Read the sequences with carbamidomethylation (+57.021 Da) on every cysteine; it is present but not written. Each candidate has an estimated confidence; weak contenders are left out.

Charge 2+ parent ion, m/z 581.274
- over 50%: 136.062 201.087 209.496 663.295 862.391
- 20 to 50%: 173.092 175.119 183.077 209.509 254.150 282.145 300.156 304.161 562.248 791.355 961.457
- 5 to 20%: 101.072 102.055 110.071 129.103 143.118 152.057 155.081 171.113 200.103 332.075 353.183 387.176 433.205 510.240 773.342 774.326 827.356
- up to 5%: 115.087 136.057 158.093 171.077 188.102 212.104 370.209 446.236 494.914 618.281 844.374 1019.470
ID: EAVAQTEEER, 0.99
Modifications: none; Matched intensity: 70%; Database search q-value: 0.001; Neutral mass: 1160.533 Da
Explained peaks:
mz,ion
101.072,imm(Q)
102.055,a1
143.118,AV-CO internal
158.093,y1-NH3
171.113,AV internal
173.092,a2
175.119,y1
183.077,b2-H2O
200.103,AQ internal
201.087,b2
282.145,b3-H2O
300.156,b3
304.161,y2
353.183,b4-H2O
370.209,AVAQ internal
387.176,y6-H2O^2
433.205,y3
562.248,y4
663.295,y5
773.342,y6-H2O
774.326,y6-NH3
791.355,y6
844.374,y7-H2O
862.391,y7
961.457,y8

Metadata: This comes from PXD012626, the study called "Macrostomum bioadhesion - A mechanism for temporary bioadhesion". Taxon: Macrostomum lignano. Conditions of this sample: strain: DV1; material: tail tissue; extract: deglycosylated. The protein sample was treated with trypsin for digestion. Spectra were acquired by HCD fragmentation; the instrument was Q Exactive.